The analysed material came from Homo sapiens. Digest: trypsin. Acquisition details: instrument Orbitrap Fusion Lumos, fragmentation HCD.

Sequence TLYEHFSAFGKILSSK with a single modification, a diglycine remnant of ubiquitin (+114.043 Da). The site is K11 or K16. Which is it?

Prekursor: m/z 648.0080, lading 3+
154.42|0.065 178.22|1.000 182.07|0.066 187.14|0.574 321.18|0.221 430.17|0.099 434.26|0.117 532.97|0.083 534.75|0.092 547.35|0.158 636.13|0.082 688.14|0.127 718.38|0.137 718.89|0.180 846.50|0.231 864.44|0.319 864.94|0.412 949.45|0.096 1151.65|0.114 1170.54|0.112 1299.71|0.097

y3 at 321.18, y4 at 434.26 and y5 at 547.35 will fit K11 but will not fit K16. K11 is the site: TLYEHFSAFGK[GG]ILSSK.

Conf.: 0.99
Interpreted peaks: 187.14 = a2, 321.18 = y3, 430.17 = internal YEH, 434.26 = y4, 547.35 = y5, 718.38 = y12^2, 846.50 = y7, 864.44 = y14^2, 864.94 = y14^2 iso1, 949.45 = b8, 1151.65 = y10